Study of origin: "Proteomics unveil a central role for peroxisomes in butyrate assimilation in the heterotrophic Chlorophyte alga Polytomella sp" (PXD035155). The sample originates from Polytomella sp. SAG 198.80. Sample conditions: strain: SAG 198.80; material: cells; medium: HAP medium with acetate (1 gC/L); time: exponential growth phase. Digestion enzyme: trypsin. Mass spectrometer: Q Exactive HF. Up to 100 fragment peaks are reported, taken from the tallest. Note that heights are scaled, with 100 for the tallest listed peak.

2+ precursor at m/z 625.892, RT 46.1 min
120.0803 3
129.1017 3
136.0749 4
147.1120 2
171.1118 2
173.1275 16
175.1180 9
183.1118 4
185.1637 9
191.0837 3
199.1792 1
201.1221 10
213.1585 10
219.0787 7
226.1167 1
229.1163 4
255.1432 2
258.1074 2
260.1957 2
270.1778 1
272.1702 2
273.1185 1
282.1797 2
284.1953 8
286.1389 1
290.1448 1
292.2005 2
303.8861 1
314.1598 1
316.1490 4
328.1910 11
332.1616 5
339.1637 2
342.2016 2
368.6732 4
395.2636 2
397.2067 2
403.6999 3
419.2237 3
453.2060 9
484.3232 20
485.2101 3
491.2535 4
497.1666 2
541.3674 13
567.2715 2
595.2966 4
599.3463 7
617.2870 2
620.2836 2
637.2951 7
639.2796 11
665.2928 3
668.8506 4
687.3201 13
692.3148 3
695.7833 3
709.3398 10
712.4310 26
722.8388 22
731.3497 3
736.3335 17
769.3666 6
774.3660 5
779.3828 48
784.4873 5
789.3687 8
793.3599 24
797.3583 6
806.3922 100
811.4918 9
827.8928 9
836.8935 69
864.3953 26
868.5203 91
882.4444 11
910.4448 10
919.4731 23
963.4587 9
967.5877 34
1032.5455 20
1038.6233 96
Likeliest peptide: LVAVGVIDVLPR
Probability: 99%
Calculated mass: 1249.7758 Da | Intensity explained: 34% | From protein: N-end rule aminoacyl transferase C-terminal domain-containing protein (PPAR00522_LOCUS22072, A0A7S0YXG4) | Neutral mass: 1249.769 Da
Labelled peaks: y1 175.12 | a2 185.16 | b2 213.16 | y2-NH3 255.14 | internal VAV 270.18 | y2 272.17 | b3 284.20 | y4 484.32 | y5 599.35 | y6 712.43 | y7 811.49 | y8 868.52 | y9 967.59 | y10 1038.62
Likely also present: SMLLPNC(+57.02)LFR, charge 2, m/z 625.82; its peaks: b2 219.08 | b3 332.16 | y4 595.30 | y5 709.34 | y6 806.39 | y7 919.47